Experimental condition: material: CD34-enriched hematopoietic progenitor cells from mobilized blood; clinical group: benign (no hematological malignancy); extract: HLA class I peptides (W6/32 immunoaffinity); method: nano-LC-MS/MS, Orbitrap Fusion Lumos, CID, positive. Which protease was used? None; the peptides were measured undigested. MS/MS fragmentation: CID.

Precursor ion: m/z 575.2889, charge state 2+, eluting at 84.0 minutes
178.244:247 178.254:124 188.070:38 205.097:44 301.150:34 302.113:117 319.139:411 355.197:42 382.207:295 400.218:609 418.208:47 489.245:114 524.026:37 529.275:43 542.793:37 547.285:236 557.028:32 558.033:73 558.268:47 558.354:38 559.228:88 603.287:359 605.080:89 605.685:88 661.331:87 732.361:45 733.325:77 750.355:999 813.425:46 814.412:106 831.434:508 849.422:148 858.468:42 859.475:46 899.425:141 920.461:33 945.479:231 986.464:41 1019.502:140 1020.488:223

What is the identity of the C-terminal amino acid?
W (tryptophan).

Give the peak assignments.
y1 205.097, b4 301.150, y2-NH3 302.113, y2 319.139, b5-H2O 382.207, b5 400.218, y3 418.208, y4 489.245, b6-H2O 529.275, b6 547.285, y5 603.287, b7 661.331, b8 732.361, y6-NH3 733.325, y6 750.355, b9-H2O 813.425, b9-NH3 814.412, b9 831.434, y7 849.422, y8 920.461, b10 945.479

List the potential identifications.
GTAAVFNAVNW, 0.99

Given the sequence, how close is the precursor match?
The calculated m/z is 575.2880, so the error is +1.6 ppm.

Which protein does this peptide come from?
Hydroxymethylglutaryl-CoA synthase, cytoplasmic (HMGCS1, Q01581), residues 132 to 142.

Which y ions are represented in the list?
y1, y2, y3, y4, y5, y6, y7 and y8.

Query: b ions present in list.
b4, b5, b6, b7, b8, b9 and b10.